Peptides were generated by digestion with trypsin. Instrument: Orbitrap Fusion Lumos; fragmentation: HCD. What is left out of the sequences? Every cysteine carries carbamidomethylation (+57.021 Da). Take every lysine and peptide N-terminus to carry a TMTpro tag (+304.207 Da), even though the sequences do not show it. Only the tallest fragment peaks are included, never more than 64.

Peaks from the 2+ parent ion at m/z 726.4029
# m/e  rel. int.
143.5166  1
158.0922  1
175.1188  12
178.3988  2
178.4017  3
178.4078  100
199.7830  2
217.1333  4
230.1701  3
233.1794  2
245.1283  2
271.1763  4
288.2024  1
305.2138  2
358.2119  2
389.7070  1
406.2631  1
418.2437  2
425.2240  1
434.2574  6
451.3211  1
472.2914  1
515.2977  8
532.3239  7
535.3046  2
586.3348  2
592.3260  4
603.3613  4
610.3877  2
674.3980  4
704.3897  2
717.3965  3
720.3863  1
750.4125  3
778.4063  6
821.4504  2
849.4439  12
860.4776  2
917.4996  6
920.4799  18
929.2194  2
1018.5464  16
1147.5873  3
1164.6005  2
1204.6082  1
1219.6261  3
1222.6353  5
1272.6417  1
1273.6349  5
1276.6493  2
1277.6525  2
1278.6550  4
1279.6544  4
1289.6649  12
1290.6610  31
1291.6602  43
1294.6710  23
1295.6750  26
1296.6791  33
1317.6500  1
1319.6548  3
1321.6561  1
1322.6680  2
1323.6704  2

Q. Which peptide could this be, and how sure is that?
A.
1. ETGWAAPFLR	high

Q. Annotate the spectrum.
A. y1-NH3+ 158.0922; y1+ 175.1188; y2-NH3+ 271.1763; y2+ 288.2024; intact tag 305.2138; internal PFL 358.2119; a1+ 406.2631; y3-NH3+ 418.2437; b1+ 434.2574; y4-NH3+ 515.2977; y4+ 532.3239; b2+ 535.3046; y5-NH3+ 586.3348; b3+ 592.3260; y5+ 603.3613; y6+ 674.3980; precursor-H2O++ 717.3965; a4+ 750.4125; b4+ 778.4063; a5+ 821.4504; b5+ 849.4439; y7+ 860.4776; y8+ 917.4996; b6+ 920.4799; y9+ 1018.5464; b8+ 1164.6005

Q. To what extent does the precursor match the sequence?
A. Since the calculated m/z is 726.4019, the error works out to +1.3 ppm.

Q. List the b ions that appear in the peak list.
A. b1, b2, b3, b4, b5, b6 and b8.

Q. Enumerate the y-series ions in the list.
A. y1, y2, y4, y5, y6, y7, y8 and y9.